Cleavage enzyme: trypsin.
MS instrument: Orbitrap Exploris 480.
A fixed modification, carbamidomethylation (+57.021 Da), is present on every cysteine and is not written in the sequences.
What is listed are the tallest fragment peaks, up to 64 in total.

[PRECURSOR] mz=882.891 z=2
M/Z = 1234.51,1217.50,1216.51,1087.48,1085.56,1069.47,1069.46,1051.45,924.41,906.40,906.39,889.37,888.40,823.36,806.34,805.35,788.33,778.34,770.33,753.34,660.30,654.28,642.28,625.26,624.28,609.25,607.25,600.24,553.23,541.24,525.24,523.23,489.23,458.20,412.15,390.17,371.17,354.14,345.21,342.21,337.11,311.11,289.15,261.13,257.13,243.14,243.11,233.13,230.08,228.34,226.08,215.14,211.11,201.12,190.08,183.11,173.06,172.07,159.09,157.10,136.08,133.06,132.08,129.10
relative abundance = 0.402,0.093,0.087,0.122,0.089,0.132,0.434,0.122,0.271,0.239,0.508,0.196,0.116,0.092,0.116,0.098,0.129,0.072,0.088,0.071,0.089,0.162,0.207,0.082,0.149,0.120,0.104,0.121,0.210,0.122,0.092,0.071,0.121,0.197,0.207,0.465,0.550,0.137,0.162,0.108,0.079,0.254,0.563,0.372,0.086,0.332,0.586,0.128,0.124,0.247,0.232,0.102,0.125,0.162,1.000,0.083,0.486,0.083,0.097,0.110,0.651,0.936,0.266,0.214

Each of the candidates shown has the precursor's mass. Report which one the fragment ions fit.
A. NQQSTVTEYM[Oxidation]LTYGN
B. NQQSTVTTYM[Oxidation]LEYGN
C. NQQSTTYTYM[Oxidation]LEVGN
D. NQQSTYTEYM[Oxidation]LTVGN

Result: C, NQQSTTYTYM[Oxidation]LEVGN. For the b and y ions, the match counts are 6 for A, 5 for B, 11 for C and 7 for D.

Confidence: very high
Assignments:
190.08  y(2)
133.06  y(1)
136.08  imm(Y)
243.11  b(2)
289.15  y(3)
371.17  b(3)
906.39  b(8)-H2O
173.06  y(2)-NH3
390.17  int. M[Oxidation]LE
1069.46  b(9)-H2O
1234.51  b(10)
261.13  int. M[Oxidation]L
243.14  int. LE
924.41  b(8)
311.11  int. YM[Oxidation]
226.08  b(2)-NH3
129.10  int. VG-CO
553.23  int. YM[Oxidation]LE
412.15  int. TYM[Oxidation]
458.20  b(4)
354.14  b(3)-NH3
233.13  int. M[Oxidation]L-CO
1087.48  b(9)
541.24  b(5)-H2O
157.10  int. VG
342.21  int. LEV
215.14  int. LE-CO
805.35  b(7)-H2O
823.36  b(7)
525.24  int. TYM[Oxidation]L
660.30  b(6)
257.13  int. QQ
172.07  y(2)-H2O